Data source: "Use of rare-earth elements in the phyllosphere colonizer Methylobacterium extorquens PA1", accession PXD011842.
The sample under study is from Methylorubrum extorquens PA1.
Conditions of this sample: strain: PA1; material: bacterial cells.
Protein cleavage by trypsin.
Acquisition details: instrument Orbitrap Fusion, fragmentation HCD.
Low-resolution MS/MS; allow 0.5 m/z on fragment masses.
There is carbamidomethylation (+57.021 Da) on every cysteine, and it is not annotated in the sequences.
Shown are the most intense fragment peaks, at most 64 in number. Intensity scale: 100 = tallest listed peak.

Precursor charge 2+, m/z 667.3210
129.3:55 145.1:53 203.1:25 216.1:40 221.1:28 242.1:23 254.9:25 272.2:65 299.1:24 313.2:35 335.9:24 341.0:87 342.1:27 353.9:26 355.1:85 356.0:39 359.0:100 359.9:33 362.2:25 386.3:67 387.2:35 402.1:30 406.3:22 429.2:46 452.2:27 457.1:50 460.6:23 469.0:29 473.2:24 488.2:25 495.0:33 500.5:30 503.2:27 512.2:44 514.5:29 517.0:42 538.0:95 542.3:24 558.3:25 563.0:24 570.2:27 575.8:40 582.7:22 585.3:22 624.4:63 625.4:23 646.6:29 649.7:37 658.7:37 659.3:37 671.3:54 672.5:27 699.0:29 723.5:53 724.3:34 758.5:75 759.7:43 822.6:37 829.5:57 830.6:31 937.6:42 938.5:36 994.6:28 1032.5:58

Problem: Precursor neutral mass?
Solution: Multiplying (m/z − 1.00728) by 2 gives a neutral mass of 1332.627 Da.

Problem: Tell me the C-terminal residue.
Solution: Arginine, written R.

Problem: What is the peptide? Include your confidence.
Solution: SGASSDASTLANPR
Estimated confidence: very high
Runners-up: none close

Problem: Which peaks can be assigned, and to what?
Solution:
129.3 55 none
145.1 53 b2
203.1 25 none
216.1 40 b3
221.1 28 none
242.1 23 none
254.9 25 none
272.2 65 y2
299.1 24 none
313.2 35 none
335.9 24 none
341.0 87 none
342.1 27 none
353.9 26 none
355.1 85 none
356.0 39 none
359.0 100 none
359.9 33 none
362.2 25 a5
386.3 67 y3
387.2 35 none
402.1 30 none
406.3 22 y8-H2O(2+)
429.2 46 none
452.2 27 none
457.1 50 y4
460.6 23 none
469.0 29 none
473.2 24 none
488.2 25 none
495.0 33 none
500.5 30 none
503.2 27 none
512.2 44 none
514.5 29 none
517.0 42 none
538.0 95 none
542.3 24 none
558.3 25 none
563.0 24 none
570.2 27 y5
575.8 40 none
582.7 22 none
585.3 22 none
624.4 63 none
625.4 23 none
646.6 29 none
649.7 37 none
658.7 37 parent-H2O(2+)
659.3 37 none
671.3 54 y6
672.5 27 y6 iso1
699.0 29 none
723.5 53 none
724.3 34 none
758.5 75 y7
759.7 43 y7 iso1
822.6 37 none
829.5 57 y8
830.6 31 y8 iso1
937.6 42 none
938.5 36 none
994.6 28 none
1032.5 58 none

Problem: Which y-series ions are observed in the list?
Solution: y2, y3, y4, y5, y6, y7 and y8.

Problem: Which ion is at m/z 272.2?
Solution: It is y2 at m/z 272.2: the last 2 residues (PR), charge 1+.